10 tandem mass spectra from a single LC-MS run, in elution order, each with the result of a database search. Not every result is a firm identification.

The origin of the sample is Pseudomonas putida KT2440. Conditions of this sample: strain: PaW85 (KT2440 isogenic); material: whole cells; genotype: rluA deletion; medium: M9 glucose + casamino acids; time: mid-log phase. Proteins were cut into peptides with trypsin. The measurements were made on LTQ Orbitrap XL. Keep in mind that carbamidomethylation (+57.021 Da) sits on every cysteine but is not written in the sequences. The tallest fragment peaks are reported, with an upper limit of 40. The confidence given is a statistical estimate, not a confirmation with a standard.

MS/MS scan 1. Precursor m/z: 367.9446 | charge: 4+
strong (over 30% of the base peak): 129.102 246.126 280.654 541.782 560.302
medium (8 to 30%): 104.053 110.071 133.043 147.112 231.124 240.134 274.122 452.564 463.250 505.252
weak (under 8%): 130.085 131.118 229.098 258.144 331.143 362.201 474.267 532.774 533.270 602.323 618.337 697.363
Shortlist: {"ICLGAEKHPTSQK": "firm, 99%"}
PTMs: only the fixed ones | Species: Pseudomonas putida | Neutral mass: 1467.749 Da
Fragment matches: 110.071 imm(H); 129.102 y1-H2O; 130.085 y1-NH3; 133.043 imm(C(cam)); 147.112 y1; 246.126 a2; 258.144 y2-NH3; 274.122 b2; 280.654 y5^2+; 331.143 internal-CLG; 362.201 y3; 452.564 y12^3+; 463.250 y4; 532.774 y10-H2O^2+; 533.270 y10-NH3^2+; 541.782 y10^2+; 560.302 y5; 697.363 y6

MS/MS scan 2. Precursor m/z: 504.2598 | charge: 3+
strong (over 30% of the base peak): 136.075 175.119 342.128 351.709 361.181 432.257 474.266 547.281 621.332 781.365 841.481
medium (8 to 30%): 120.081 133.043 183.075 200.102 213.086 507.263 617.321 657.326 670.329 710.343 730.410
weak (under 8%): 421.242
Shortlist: {"KKDSTGICFIGER": "firm, 99%"}
PTMs: only the fixed ones | Species: Pseudomonas putida | Neutral mass: 1509.758 Da
Fragment matches: 120.081 imm(F); 133.043 imm(C(cam)); 175.119 y1; 361.181 y3; 474.266 y4; 617.321 b6; 621.332 y5; 730.410 b7; 781.365 y6
Probably mixed in: AHQGLYEYDAVSR [z=3] - 432.257 y4; 507.263 b5; 547.281 y5; 670.329 b6; 710.343 y6

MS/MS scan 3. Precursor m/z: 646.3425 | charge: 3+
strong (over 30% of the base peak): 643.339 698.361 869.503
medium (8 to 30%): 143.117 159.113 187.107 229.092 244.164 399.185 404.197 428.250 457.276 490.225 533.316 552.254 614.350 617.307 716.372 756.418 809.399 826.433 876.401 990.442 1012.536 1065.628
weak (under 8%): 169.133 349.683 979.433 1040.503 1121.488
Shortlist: {"SVKEGLPSVDVQPSMHVK": "good, 90%"}
PTMs: none | Species: Pseudomonas putida | Neutral mass: 1936.006 Da
Fragment matches: 159.113 a2; 187.107 b2; 349.683 y6^2+; 399.185 internal-PSVD; 428.250 internal-KEGL; 552.254 internal-PSMHV; 614.350 b6; 698.361 y6; 809.399 y7-NH3; 826.433 y7; 1012.536 b10; 1040.503 y9
Probably mixed in: GIMNCVNVCPK [z=2] - 244.164 y2; 404.197 y3; 617.307 y5; 716.372 y6; 876.401 y7; 990.442 y8; 1121.488 y9

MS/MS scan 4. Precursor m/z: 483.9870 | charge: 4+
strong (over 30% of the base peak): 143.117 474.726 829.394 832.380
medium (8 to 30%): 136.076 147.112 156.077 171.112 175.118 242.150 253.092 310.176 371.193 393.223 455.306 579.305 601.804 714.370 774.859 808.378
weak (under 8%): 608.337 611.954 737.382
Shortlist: {"VGLDCWHEAKEAGVAYK": "firm, 99%"}
PTMs: only the fixed ones | Species: Pseudomonas putida | Neutral mass: 1931.919 Da
Fragment matches: 136.076 imm(Y); 147.112 y1; 310.176 y2; 601.804 y11^2+; 608.337 y6; 611.954 y16^3+; 737.382 y7; 774.859 y13^2+; 832.380 y14^2+

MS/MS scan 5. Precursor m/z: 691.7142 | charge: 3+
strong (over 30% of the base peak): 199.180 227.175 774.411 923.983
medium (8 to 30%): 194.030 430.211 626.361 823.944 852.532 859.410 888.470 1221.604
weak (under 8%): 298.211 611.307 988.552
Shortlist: {"LIAEVGLRPPPAPAASQEEK": "good, 90%"}
PTMs: none | Species: Pseudomonas putida | Neutral mass: 2072.121 Da
Fragment matches: 199.180 a2; 227.175 b2; 298.211 b3; 430.211 y8^2+; 611.307 y12^2+; 774.411 y15^2+; 823.944 y16^2+; 852.532 b8; 859.410 y8; 888.470 y17^2+; 923.983 y18^2+; 1221.604 y12

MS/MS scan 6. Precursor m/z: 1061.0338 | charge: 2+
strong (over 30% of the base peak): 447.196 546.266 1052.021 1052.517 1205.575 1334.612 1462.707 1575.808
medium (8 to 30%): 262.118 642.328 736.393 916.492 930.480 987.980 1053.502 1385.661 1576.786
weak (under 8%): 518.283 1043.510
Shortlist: {"NFGQVLKEGPAEDFANKEK": "firm, 99%"}
PTMs: none | Species: Pseudomonas putida | Neutral mass: 2120.053 Da
Fragment matches: 262.118 b2; 447.196 b4; 518.283 y4; 546.266 b5; 642.328 b6-NH3; 736.393 y6; 916.492 b8; 930.480 y17^2+; 987.980 b18^2+; 1052.021 precursor-H2O^2+; 1052.517 precursor-NH3^2+; 1205.575 y11; 1334.612 y12; 1385.661 b13; 1462.707 y13; 1575.808 y14

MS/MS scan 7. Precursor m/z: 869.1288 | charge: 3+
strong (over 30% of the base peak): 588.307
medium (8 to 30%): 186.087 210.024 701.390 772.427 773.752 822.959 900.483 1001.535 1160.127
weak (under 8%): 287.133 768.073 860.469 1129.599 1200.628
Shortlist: {"GQTPPMVLKEPQVAQTQAIPASTGR": "good, 90%"}
PTMs: none | Species: Pseudomonas putida | Neutral mass: 2604.365 Da
Fragment matches: 186.087 b2; 287.133 b3; 588.307 y6; 701.390 y7; 772.427 y8; 773.752 y22^3+; 900.483 y9; 1001.535 y10; 1129.599 y11; 1160.127 y22^2+; 1200.628 y12

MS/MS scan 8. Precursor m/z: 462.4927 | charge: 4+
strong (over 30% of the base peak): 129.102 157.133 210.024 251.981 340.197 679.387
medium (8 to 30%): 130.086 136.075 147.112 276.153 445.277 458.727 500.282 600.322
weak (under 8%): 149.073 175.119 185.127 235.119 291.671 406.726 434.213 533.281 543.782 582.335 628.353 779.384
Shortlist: {"MQFKDEYLIPHAAGVK": "good, 90%"}
PTMs: none | Species: Pseudomonas putida | Neutral mass: 1845.942 Da
Fragment matches: 129.102 y1-H2O; 130.086 y1-NH3; 136.075 imm(Y); 147.112 y1; 291.671 y6^2+; 340.197 y7^2+; 434.213 internal-PHAAG; 445.277 y5; 533.281 internal-PHAAGV; 582.335 y6; 679.387 y7

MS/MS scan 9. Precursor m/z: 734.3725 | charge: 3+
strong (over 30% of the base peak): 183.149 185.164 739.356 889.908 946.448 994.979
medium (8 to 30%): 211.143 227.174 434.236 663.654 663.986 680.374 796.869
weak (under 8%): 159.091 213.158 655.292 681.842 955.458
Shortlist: {"LVPLWDDRTFYDFVATSR": "good, 90%"}
PTMs: none | Species: Pseudomonas putida | Neutral mass: 2200.096 Da
Fragment matches: 159.091 imm(W); 183.149 internal-PL-CO; 185.164 a2; 211.143 internal-PL; 213.158 b2; 434.236 y4; 663.654 y16^3+; 663.986 y16^3+ 13C; 680.374 y6; 681.842 y11^2+; 739.356 y12^2+; 796.869 y13^2+; 889.908 y14^2+; 946.448 y15^2+; 994.979 y16^2+

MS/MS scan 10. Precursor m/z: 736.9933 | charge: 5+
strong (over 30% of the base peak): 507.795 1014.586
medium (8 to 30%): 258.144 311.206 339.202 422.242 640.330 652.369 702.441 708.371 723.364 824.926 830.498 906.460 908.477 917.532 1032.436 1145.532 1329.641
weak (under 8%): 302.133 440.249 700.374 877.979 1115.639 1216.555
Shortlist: {"GTVLNLALGFSHPVDYELPAGITAETPSQTDILIK": "tentative, 60%", "something else": "tentative, 40%"}
Neutral mass: 3679.930 Da
Fragment matches: 258.144 b3; 302.133 internal-TAE; 339.202 internal-LPAG; 440.249 internal-PAGIT; 507.795 y9^2+; 652.369 b7-NH3; 700.374 y13-NH3^2+; 702.441 y6; 830.498 y7; 877.979 y17^2+; 917.532 y8; 1014.586 y9; 1115.639 y10